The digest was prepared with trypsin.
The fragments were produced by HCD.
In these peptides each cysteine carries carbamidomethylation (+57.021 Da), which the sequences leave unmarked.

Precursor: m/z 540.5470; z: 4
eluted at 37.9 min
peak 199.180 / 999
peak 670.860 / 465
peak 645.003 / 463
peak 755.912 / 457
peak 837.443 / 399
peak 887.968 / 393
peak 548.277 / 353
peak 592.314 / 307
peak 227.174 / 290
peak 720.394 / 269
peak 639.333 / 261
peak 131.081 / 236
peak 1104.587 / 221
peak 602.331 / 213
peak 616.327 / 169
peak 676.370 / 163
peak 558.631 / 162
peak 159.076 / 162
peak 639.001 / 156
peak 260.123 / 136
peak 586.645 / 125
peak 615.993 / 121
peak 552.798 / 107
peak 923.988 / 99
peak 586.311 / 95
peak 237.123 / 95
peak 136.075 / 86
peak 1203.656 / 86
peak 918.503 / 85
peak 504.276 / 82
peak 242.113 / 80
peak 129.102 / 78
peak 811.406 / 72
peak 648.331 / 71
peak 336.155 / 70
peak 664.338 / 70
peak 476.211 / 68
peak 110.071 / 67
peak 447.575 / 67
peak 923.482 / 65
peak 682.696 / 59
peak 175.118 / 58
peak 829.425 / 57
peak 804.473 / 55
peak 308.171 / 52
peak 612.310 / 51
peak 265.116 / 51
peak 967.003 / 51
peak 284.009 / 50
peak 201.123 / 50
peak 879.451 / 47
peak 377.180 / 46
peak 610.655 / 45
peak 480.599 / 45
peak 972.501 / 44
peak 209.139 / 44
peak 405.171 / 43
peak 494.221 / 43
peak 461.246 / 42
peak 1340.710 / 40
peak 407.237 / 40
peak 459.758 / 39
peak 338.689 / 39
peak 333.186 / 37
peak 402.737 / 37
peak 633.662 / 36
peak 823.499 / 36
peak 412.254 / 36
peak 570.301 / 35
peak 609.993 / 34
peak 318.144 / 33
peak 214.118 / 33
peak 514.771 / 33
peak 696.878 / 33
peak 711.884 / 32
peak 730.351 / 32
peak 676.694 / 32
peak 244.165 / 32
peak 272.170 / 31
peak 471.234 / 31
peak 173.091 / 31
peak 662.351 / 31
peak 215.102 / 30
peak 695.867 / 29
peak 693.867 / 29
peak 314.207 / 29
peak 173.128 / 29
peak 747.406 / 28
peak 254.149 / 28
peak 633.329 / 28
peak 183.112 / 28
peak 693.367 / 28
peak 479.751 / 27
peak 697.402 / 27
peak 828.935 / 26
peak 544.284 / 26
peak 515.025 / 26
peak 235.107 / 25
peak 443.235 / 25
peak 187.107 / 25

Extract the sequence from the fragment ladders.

The neutral mass is 2158.159 Da for the 4+ precursor at m/z 540.5470.

Stepping through the y ions from the C-terminus, beginning from water plus a proton (19.018):
y1 175.118: +156.100 = R
y3 333.186: +158.068 = possibly A + S, or G + T (order not shown)
y4 461.246: +128.060 = Q
y5 548.277: +87.031 = S
y6 676.370: +128.093 = K
y7 804.473: +128.103 = K
y8 918.503: +114.030 = N
y9 1104.587: +186.084 = W
y10 1203.656: +99.069 = V
y11 1340.710: +137.054 = H
Intact peptide (MH+) less the final y ion: 818.46 = a gap (residues unknown)

b series, N-terminal end first, starting from the mass of a proton (1.007):
b2 227.174: +226.167 = a gap consistent with L/I + L/I
b3 314.207: +87.033 = S
b ion 720.394: +406.187 = a gap (residues unknown)

Joining the ladders at b 720.394 and y 1340.710: 99.07 = V

Reading, N- to C-terminus: <gap 226.167>S<gap 406.187>VHVWNKKSQ<gap 158.068>R (unresolved stretches are given as masses).

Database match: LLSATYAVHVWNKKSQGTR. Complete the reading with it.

LL accounts for the 226.167 gap (calc. 226.168).
ATYA accounts for the 406.187 gap (calc. 406.185).
GT accounts for the 158.068 gap (calc. 158.069).
Total: 2158.165 Da calculated, 2158.159 Da from the precursor.

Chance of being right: 99%
Explained peaks: 110.071 (immonium H); 131.081 (int(SA-CO)); 136.075 (immonium Y); 159.076 (int(SA)); 173.091 (int(AT)); 173.128 (int(LS-CO)); 175.118 (y1); 183.112 (int(LS-H2O)); 199.180 (a2); 201.123 (int(LS)); 227.174 (b2); 235.107 (int(YA)); 237.123 (int(TY-CO)); 242.113 (int(SAT-H2O)); 260.123 (int(SAT)); 265.116 (int(TY)); 308.171 (int(AVH)); 314.207 (b3); 318.144 (int(ATY-H2O)); 333.186 (y3); 336.155 (int(ATY)); 338.689 (y6++); 402.737 (y7++); 407.237 (int(AVHV)); 443.235 (y4-H2O); 447.575 (y11+++); 459.758 (y8++); 461.246 (y4); 471.234 (int(YAVH)); 480.599 (y12+++); 504.276 (y13+++); 544.284 (y9-NH3++); 548.277 (y5); 552.798 (y9++); 558.631 (y14+++); 592.314 (y15+++); 602.331 (y10++); 615.993 (y16+++); 616.327 (y16+++ isotope); 645.003 (y17+++); 662.351 (b18+++); 670.860 (y11++); 676.370 (y6); 682.696 (y18+++); 711.884 (y12-NH3++); 720.394 (b7); 747.406 (y13-NH3++); 755.912 (y13++); 804.473 (y7); 828.935 (y14-NH3++); 837.443 (y14++); 879.451 (y15-NH3++); 887.968 (y15++); 918.503 (y8); 923.482 (y16++); 923.988 (y16++ isotope); 967.003 (y17++); 1104.587 (y9); 1203.656 (y10); 1340.710 (y11)